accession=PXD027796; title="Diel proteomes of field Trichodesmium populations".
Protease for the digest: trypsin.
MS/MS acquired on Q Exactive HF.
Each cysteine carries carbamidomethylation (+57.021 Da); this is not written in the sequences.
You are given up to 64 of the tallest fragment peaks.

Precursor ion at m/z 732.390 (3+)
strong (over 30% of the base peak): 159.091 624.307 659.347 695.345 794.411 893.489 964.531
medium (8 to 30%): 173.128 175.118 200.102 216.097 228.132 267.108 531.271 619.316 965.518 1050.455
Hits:
- EHAPIALGASGVQAVVAQSYAR (confidence 90%)
Modified residues: none; Chemical formula: C96H155N29O30; Calculated mass: 2194.1495 Da; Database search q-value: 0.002; Precursor neutral mass: 2194.148 Da; Residues the ladder does not order: E1-H2, A3-A6, L7-A14, Q18-A21
Matched peaks:
175.118  y1
200.102  int QA
216.097  int QS
228.132  int VQ
267.108  b2
619.316  b6
624.307  y5
659.347  y13-H2O++
695.345  y6
794.411  y7
893.489  y8